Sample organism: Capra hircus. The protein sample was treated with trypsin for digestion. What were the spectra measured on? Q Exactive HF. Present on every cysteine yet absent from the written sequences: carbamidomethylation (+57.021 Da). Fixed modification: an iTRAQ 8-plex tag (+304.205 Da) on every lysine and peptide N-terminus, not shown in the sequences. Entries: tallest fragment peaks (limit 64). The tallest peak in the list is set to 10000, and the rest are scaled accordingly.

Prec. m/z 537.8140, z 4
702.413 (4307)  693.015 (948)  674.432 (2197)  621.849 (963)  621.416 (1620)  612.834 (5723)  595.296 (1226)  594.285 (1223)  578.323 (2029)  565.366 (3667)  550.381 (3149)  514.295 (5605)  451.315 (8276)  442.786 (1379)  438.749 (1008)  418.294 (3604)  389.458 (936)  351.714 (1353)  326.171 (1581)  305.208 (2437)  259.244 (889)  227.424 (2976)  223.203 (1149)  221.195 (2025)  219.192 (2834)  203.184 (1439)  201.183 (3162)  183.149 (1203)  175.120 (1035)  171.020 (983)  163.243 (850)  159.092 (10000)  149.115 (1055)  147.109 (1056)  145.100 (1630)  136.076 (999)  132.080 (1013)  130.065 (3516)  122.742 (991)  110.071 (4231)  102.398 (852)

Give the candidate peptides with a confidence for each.
#1 LFHPLDQSVWAVK | 0.99

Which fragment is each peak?
  110.071 imm H
  159.092 imm W
  305.208 cleaved tag
  326.171 internal PLD
  351.714 b3++
  418.294 b1
  451.315 y1
  514.295 b6++
  550.381 y2
  565.366 b2
  578.323 b7++
  612.834 b8-H2O++
  621.416 y3
  621.849 b8++
  674.432 a3
  702.413 b3